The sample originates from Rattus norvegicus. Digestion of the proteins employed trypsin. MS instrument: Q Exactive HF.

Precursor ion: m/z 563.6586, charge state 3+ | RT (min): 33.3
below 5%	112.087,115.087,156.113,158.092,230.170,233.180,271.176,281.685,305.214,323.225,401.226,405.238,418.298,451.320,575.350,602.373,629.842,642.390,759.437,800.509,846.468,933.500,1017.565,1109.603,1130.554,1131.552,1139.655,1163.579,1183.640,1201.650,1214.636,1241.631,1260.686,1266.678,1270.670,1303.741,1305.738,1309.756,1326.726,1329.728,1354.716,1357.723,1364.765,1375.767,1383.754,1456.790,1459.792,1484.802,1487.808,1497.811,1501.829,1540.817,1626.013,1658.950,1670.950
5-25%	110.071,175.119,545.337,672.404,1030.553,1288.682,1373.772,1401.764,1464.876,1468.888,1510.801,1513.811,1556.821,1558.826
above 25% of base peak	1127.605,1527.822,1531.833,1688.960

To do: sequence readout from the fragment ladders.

A neutral mass of 1687.954 Da follows from the precursor at m/z 563.6586 with charge 3+.

y ladder as read from the C-terminus, with water plus a proton (19.018) as the base:
y1 175.119: +156.101 = R
y 575.350: +400.231 = a gap, not read here
y 672.404: +97.054 = P
y 759.437: +87.033 = S
y 846.468: +87.031 = S
y 933.500: +87.032 = S
y 1030.553: +97.053 = P
y 1127.605: +97.052 = P
The last y ion falls 561.36 short of MH+, which corresponds to possibly R + T, after taking off the terminal +304.21 (order not shown)

b ions read from the N-terminal end; the starting point is a proton (1.007):
b 1017.565: +1016.558 = a gap, not read here
b 1201.650: +184.085 = possibly P + S (order not shown)
b 1288.682: +87.032 = S
b 1401.764: +113.082 = L/I
From: last b ion; to: whole peptide (MH+ - H2O); difference: 269.19 = possibly L/I + R (order not shown)

Joining the ladders at b 1201.650 and y 575.350: 87.03 = S
Joining the ladders at b 1401.764 and y 175.119: 113.09 = L/I

Result: [561.36 Da]PPSSSPSSLLR, incomplete where a mass is shown. Read L as L or I.

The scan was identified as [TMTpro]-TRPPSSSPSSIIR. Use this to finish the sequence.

- [TMTpro]-TR: calculated 561.356, observed 561.36
Its calculated mass is 1687.954 Da, and the precursor gives 1687.954.

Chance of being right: 99%
Interpreted peaks: y1 +R at 175.119, y5 at 575.350, y6 +P at 672.404, y7 +S at 759.437, y8 +S at 846.468, y9 +S at 933.500, y10 +P at 1030.553, y11 +P at 1127.605, b2²⁺ +[TMTpro]-TR at 281.685, b7 at 1017.565, b9 +PS at 1201.650, b10 +S at 1288.682, b11 +I at 1401.764, y1-NH3 at 158.092, y2-NH3 at 271.176, y11-H2O at 1109.603, y12-NH3 at 1266.678, b2-NH3 at 545.337, b3-NH3 at 642.390, b9-H2O at 1183.640, b10-H2O at 1270.670, b11-H2O at 1383.754, b12-NH3 at 1497.811, a10 at 1260.686, a11 at 1373.772, prec at 1688.960, R-NH3 immonium at 112.087, whole tag at 305.214